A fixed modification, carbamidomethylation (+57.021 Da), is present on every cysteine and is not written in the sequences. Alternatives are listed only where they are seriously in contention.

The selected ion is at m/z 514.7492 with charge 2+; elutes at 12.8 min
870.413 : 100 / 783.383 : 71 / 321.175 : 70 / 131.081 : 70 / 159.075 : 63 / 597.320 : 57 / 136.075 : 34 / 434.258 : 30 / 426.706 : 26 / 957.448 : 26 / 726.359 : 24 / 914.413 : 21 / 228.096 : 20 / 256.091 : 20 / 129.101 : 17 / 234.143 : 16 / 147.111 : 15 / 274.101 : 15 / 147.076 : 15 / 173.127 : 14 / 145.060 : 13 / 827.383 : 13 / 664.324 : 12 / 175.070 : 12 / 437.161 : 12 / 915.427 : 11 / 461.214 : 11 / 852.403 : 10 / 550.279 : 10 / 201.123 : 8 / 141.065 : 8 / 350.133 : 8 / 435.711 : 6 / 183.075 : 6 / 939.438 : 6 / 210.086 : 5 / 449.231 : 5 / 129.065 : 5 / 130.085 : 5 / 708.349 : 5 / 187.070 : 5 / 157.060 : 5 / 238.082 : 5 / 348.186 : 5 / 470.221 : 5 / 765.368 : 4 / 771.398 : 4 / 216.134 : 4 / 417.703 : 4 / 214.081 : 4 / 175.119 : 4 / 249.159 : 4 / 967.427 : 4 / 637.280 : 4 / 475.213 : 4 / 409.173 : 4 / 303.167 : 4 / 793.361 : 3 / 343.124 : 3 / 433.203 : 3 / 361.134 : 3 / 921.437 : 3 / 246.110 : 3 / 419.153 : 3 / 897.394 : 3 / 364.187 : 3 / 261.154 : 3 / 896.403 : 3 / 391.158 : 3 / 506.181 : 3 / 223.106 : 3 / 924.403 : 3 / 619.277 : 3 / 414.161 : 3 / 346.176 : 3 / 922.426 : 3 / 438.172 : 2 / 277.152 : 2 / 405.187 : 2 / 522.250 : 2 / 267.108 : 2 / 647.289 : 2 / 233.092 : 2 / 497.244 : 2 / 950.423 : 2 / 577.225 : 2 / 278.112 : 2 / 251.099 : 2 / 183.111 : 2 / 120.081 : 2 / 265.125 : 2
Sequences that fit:
1. ASSGEYISSK, 99%
Mods: none | Calculated mass: 1027.4822 Da | Precursor mass error: +1.6 ppm | Bonds covered: 9 of 9 | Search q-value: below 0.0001 | From protein: Proteasome subunit pbs-5 (pbs-5, Q9XUV0) | Protein's organism: Caenorhabditis elegans | Neutral mass: 1027.484 Da
Matched peaks: y_8 at 870.41, y_7 at 783.38, y_3 at 321.18, a_2 at 131.08, b_2 at 159.08, y_5 at 597.32, imm(Y) at 136.08, y_4 at 434.26, y_8-H2O(2+) at 426.71, y_9 at 957.45, y_6 at 726.36, b_3-H2O at 228.10, internal SGE-H2O at 256.09, y_1-H2O at 129.10, y_2 at 234.14, y_1 at 147.11, internal SGE at 274.10, internal SS-CO at 147.08, internal IS-CO at 173.13, internal SG at 145.06, internal SS at 175.07, internal SGEY at 437.16, y_8-H2O at 852.40, internal IS at 201.12, b_2-H2O at 141.07, internal GEY at 350.13, y_8(2+) at 435.71, y_9-H2O at 939.44, y_1-NH3 at 130.09, y_6-H2O at 708.35, internal GE at 187.07, internal SS-H2O at 157.06, y_9-H2O(2+) at 470.22, y_7-H2O at 765.37, y_2-H2O at 216.13, internal YI-CO at 249.16, y_3-H2O at 303.17, internal SSGE at 361.13, b_5-H2O at 414.16, internal YI at 277.15, b_6-H2O at 577.23, internal IS-H2O at 183.11

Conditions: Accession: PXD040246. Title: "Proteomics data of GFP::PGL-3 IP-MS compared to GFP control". The biological material was derived from Caenorhabditis elegans. Sample conditions: material: embryos; treatment: heat stress (26 °C); extract: GFP-Trap immunoprecipitation. The proteins had been digested by trypsin. The mass spectrometer used was Orbitrap Exploris 480, with HCD as the fragmentation method.